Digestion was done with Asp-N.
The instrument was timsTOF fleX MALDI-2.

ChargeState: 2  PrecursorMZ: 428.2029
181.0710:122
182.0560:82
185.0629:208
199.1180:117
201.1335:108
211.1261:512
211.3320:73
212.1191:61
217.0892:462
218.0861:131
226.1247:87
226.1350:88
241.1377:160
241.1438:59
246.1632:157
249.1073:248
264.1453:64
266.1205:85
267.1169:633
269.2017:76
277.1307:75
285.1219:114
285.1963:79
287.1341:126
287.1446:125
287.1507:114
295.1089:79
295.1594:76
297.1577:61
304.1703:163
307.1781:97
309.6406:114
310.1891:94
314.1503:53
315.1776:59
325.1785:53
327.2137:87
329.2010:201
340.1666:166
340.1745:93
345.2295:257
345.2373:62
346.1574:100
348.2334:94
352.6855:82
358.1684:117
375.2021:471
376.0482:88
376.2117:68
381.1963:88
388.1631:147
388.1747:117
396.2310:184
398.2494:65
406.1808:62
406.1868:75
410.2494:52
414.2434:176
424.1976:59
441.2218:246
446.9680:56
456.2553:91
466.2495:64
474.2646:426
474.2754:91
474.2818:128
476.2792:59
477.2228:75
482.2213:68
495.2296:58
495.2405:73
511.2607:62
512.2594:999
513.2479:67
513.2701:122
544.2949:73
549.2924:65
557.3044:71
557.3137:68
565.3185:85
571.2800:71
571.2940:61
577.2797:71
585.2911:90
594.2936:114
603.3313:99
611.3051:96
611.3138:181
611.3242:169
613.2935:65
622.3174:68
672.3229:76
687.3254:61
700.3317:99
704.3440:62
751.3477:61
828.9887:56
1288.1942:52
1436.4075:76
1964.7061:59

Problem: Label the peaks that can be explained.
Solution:
- y2, 285.1219
- y3, 441.2218
- y4, 512.2594
- y5, 611.3242
- b5, 571.2800
- b6, 700.3317
- y3-NH3, 424.1976
- y4-NH3, 495.2296
- y5-NH3, 594.2936
- y5-H2O++, 297.1577

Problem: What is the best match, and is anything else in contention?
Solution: DEVAREH, probability 0.99

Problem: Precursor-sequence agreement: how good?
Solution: Since the calculated m/z is 428.2014, the error works out to +3.5 ppm.

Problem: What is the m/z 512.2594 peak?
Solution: The ion at m/z 512.2594 is y4, corresponding to the last 4 residues (AREH), charge 1+.

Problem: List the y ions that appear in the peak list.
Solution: y2, y3, y4 and y5.